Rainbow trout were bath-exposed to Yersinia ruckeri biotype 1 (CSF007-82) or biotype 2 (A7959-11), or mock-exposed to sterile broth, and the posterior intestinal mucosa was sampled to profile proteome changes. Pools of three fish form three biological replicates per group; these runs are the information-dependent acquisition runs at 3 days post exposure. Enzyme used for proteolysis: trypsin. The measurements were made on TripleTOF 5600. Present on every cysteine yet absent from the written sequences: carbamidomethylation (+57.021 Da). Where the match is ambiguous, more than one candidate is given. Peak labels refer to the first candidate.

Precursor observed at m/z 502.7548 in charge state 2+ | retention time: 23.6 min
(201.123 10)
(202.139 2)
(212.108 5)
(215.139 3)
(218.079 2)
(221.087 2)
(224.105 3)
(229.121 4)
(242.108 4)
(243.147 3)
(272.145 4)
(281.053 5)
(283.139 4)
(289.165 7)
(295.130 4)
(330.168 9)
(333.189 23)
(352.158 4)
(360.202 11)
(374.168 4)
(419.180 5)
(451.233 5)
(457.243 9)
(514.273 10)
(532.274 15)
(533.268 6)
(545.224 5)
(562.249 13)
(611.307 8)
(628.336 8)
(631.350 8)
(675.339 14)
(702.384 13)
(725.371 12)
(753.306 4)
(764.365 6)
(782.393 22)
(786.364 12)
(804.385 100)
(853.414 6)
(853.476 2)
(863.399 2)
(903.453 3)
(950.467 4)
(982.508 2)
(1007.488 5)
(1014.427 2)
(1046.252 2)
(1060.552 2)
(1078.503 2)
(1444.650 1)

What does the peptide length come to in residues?
9 residues long.

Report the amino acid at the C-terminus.
Arginine (R).

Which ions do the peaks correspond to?
| m/z | ion |
|---|---|
| 333.189 | y3 +GTR |
| 562.249 | y5 +ND |
| 675.339 | y6 +L |
| 804.385 | y7 +E |
| 903.453 | y8 +V |
| 201.123 | b2 +TV |
| 330.168 | b3 +E |
| 545.224 | y5-NH3 |
| 786.364 | y7-H2O |

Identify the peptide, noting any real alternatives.
TVELNDGTR
Probability correct: 0.99

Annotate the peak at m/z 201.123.
The signal at m/z 201.123 is annotated b2: the first 2 residues (TV), charge 1+.

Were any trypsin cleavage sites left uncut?
No, none.